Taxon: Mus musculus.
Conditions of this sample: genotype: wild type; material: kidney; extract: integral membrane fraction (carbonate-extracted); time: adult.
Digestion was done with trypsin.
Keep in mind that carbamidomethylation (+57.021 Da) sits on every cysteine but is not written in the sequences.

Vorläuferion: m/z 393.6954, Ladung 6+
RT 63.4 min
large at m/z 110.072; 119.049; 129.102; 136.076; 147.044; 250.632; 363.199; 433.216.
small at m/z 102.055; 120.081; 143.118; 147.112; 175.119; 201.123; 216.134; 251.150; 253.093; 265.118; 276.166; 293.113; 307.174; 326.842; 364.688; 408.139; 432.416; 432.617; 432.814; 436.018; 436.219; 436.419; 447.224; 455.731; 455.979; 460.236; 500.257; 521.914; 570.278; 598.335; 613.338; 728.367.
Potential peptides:
* YEDIKSKEEQELHDIHSTR (99%)
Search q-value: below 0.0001 | Protein: Neuronal membrane glycoprotein M6-a (Gpm6a, P35802) | Residues: 251-269 | Stretches of unproven order: Y1-E2, I4-K5, S6-E11
Fragment assignments: 175.119 (y1), 276.166 (y2), 363.199 (y3), 500.257 (y4), 250.632 (y4++), 613.338 (y5), 307.174 (y5++), 728.367 (y6), 364.688 (y6++), 433.216 (y7++), 326.842 (y8+++), 570.278 (y14+++), 293.113 (b2), 408.139 (b3), 265.118 (a2), 216.134 (int KS), 251.150 (int LH), 253.093 (int HD), 102.055 (imm E), 110.072 (imm H), 136.076 (imm Y)